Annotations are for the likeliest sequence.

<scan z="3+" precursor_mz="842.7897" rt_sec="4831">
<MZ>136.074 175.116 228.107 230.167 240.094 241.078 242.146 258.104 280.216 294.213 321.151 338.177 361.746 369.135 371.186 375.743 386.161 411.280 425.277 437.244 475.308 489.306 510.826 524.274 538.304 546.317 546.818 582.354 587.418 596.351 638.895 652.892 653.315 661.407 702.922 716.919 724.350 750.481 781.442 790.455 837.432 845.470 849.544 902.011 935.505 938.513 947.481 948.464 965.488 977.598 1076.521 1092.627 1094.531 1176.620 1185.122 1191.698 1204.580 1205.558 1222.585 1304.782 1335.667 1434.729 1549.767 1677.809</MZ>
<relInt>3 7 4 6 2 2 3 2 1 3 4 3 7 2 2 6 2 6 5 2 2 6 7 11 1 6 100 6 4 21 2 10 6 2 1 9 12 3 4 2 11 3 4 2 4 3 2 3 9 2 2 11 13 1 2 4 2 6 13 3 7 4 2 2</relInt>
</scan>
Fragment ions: y_1 175.116 | y_2 338.177 | y_3 437.244 | y_4 524.274 | y_5 653.315 | y_6 724.350 | y_7 837.432 | y_8 965.488 | y_9 1094.531 | y_10 1222.585 | y_11 1335.667 | y_12 1434.729 | y_13 1549.767 | y_14 1677.809 | b_1 587.418 | b_1++ 294.213 | b_2 750.481 | b_2++ 375.743 | b_3 849.544 | b_3++ 425.277 | b_4 977.598 | b_4++ 489.306 | b_5 1092.627 | b_5++ 546.818 | b_6 1191.698 | b_6++ 596.351 | b_7 1304.782 | b_7++ 652.892 | b_8++ 716.919 | b_9++ 781.442 | b_10++ 845.470 | b_11++ 902.011 | b_16++ 1176.620 | y_2-NH3 321.151 | y_8-H2O 947.481 | y_8-NH3 948.464 | y_9-H2O 1076.521 | y_10-H2O 1204.580 | y_10-NH3 1205.558 | b_5-NH3++ 538.304 | int QE-H2O 240.094 | int LQ 242.146 | int QE 258.104 | int LQE 371.186 | int QEQ 386.161 | imm(Y) 136.074 | tag ion 230.167
Top hit: [+229.1629]-K[+229.1629]YVQDVLQEQLAESVYR - 99%
Elemental formula: C108[13C]8H186N26[15N]2O34 | Mass error: -16.7 ppm | Bonds covered: 16 of 16 | Taxon: Mus musculus | Observed mass: 2525.347 Da

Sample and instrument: This one is from Mus musculus. Recorded for this sample: run type: fraction series; material: striatum; mixed conditions: vehicle + L-dopa and sitagliptin + L-dopa; fraction: fraction 09. Proteins were digested with trypsin. Mass spectrometer: Orbitrap Exploris 240. Fragmentation method: HCD.